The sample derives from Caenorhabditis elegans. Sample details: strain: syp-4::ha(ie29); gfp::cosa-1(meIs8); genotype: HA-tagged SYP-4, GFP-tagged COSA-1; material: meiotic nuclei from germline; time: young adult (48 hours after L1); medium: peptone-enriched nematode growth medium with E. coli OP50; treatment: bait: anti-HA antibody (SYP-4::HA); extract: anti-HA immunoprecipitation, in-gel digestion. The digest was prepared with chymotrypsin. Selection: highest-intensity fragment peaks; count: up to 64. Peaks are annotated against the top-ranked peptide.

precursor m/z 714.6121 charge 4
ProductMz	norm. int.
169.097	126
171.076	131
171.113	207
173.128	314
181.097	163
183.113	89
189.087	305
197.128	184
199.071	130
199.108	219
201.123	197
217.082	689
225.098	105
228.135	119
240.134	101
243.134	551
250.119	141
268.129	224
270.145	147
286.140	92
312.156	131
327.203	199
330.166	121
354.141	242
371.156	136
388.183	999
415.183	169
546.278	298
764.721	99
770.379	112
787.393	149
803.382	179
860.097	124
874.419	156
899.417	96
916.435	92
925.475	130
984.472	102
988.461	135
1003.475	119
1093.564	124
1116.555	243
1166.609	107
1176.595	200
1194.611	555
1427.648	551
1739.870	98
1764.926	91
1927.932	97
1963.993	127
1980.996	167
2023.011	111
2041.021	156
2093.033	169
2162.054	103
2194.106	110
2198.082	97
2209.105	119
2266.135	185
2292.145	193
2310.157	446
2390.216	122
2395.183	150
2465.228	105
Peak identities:
546.28: y5
1739.87: y16
201.12: b2 +LS
330.17: b3 +E
803.38: b7
874.42: b8 +A
988.46: b9 +N
1116.56: b10 +K
2041.02: b18
2209.11: b20 +PA
2310.16: b21 +T
243.13: y2-H2O
1963.99: y18-H2O
183.11: b2-H2O
312.16: b3-H2O
2023.01: b18-H2O
2292.15: b21-H2O
173.13: a2
270.15: internal PAT
286.14: internal LGD
415.18: internal PTSE
Likeliest peptide: LSESEKEANKPLGDREKEPATPTSEL
How sure: 0.90
Modified residues: none
Elemental formula: C120H199N33O47
Theoretical neutral mass: 2854.4196 Da
Error: -0.1 ppm
Share of listed intensity explained: 33%
Cleavages seen: 9 of 25
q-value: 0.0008
Protein match: Small-subunit processome Utp12 domain-containing protein (CELE_T10B5.3, O76407)
Position in protein: 45-70
Organism: Caenorhabditis elegans
Measured neutral mass: 2854.419 Da
Order not fixed by the main ion series: L1-S2, S4-E7, P11-E18, P19-A20, P22-L26